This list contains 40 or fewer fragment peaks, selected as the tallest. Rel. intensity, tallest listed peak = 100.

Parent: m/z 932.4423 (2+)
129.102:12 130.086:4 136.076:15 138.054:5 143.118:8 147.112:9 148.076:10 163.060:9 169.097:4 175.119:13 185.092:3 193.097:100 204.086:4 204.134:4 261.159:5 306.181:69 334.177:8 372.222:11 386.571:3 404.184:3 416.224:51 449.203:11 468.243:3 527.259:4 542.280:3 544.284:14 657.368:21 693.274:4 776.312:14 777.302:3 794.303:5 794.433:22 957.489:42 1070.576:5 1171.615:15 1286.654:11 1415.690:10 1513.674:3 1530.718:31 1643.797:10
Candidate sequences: {"[+57.0215]-YLDEDTIYHLQPSGR": 0.85, "another sequence or form": 0.15}
Modified residues: carbamidomethylation on the N-terminus | Molecular formula: C82H122N22O28 | Matched intensity: 82% | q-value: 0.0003 | Protein match: S-adenosylmethionine synthase isoform type-2 (MAT2A, P31153) | Species: Homo sapiens | Neutral mass: 1862.870 Da
Peak identities:
129.102 12 ?
130.086 4 ?
136.076 15 imm. Y
138.054 5 ?
143.118 8 ?
147.112 9 ?
148.076 10 ?
163.060 9 ?
169.097 4 ?
175.119 13 y1
185.092 3 int PS
193.097 100 a1
204.086 4 ?
204.134 4 ?
261.159 5 ?
306.181 69 a2
334.177 8 b2
372.222 11 ?
386.571 3 ?
404.184 3 ?
416.224 51 y4
449.203 11 b3
468.243 3 ?
527.259 4 y5-NH3
542.280 3 ?
544.284 14 y5
657.368 21 y6
693.274 4 b5
776.312 14 b6-H2O
777.302 3 ?
794.303 5 ?
794.433 22 y7
957.489 42 y8
1070.576 5 y9
1171.615 15 y10
1286.654 11 y11
1415.690 10 y12
1513.674 3 y13-NH3
1530.718 31 y13
1643.797 10 y14

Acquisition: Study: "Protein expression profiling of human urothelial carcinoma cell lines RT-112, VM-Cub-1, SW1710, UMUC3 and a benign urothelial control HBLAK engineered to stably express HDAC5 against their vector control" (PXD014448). The biological source of the sample is Homo sapiens. The study examines how stable lentiviral overexpression of HDAC5 changes the proteome of four urothelial carcinoma cell lines (RT112, VM-Cub-1, SW1710, UM-UC-3), each compared with its vector-only control. A benign immortalized urothelial cell line (HBLAK) with vector only was included as a non-cancerous reference. Sample conditions: strain: UM-UC-3; material: cultured cells; genotype: empty vector control; health: urothelial carcinoma; medium: DMEM GlutaMAX with 10% fetal calf serum. The proteins had been digested by trypsin. Recorded with HCD fragmentation (instrument: Q Exactive).